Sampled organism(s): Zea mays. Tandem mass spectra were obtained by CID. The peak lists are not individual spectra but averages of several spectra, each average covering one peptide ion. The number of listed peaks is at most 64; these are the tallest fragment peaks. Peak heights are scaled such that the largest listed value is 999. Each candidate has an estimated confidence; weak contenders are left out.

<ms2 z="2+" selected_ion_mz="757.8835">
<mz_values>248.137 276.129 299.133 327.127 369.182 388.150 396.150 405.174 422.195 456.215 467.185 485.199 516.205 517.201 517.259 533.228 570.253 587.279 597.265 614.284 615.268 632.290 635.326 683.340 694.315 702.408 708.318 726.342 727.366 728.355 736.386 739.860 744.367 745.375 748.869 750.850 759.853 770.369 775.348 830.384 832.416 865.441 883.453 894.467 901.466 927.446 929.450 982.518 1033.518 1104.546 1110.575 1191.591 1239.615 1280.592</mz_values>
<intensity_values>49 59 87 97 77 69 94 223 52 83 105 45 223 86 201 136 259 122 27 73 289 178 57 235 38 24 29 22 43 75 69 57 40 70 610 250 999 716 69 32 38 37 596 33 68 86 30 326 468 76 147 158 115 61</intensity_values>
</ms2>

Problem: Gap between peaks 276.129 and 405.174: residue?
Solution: It works out to 129.045, which fits glutamate (E) (residue mass 129.043).

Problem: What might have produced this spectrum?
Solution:
#1 QFEQVLSLNSGVGH - 99%

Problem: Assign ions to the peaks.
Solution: 369.182 -> y4; 456.215 -> y5; 570.253 -> y6; 683.340 -> y7; 770.369 -> y8; 883.453 -> y9; 982.518 -> y10; 1110.575 -> y11; 1239.615 -> y12; 276.129 -> b2; 405.174 -> b3; 533.228 -> b4; 632.290 -> b5; 745.375 -> b6; 832.416 -> b7; 865.441 -> y9-H2O; 388.150 -> b3-NH3; 516.205 -> b4-NH3; 614.284 -> b5-H2O; 615.268 -> b5-NH3; 727.366 -> b6-H2O; 728.355 -> b6-NH3; 248.137 -> a2; 748.869 -> prec-H2O(2+); 517.201 -> b4-NH3 13C